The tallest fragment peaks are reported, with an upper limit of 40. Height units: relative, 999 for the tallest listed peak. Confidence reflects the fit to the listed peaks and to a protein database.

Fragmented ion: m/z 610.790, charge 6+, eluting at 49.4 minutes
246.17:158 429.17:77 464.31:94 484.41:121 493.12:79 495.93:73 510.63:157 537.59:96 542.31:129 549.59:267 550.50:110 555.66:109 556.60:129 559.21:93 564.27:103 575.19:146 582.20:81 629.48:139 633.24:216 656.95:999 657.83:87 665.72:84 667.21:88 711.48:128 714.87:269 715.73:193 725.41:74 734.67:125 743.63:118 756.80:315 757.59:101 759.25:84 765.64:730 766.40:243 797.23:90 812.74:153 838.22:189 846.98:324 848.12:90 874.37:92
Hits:
  LRVDKNSWQEGDTYAC[Propionamide]VVM[Oxidation]HEALHNHYTQK, probability 30%
Observed mass: 3658.696 Da
Labelled peaks:
246.17 158 n/a
429.17 77 n/a
464.31 94 y7^2
484.41 121 b4
493.12 79 n/a
495.93 73 n/a
510.63 157 n/a
537.59 96 n/a
542.31 129 n/a
549.59 267 n/a
550.50 110 n/a
555.66 109 n/a
556.60 129 n/a
559.21 93 n/a
564.27 103 b9^2
575.19 146 n/a
582.20 81 n/a
629.48 139 n/a
633.24 216 y15^3
656.95 999 y16^3
657.83 87 n/a
665.72 84 n/a
667.21 88 n/a
711.48 128 n/a
714.87 269 b12^2
715.73 193 n/a
725.41 74 n/a
734.67 125 n/a
743.63 118 n/a
756.80 315 n/a
757.59 101 n/a
759.25 84 n/a
765.64 730 b13^2
766.40 243 n/a
797.23 90 n/a
812.74 153 n/a
838.22 189 n/a
846.98 324 b14^2
848.12 90 n/a
874.37 92 n/a

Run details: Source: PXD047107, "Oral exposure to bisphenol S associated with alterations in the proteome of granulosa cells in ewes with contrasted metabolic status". The sample under study is from Ovis aries. Sample conditions: strain: Ile-de-France; material: granulosa cells from preovulatory follicles; fraction: gel band 2. Protein digestion was performed with trypsin. Instrument for these spectra: LTQ Orbitrap Velos. Fragment m/z values are accurate only to about 0.5.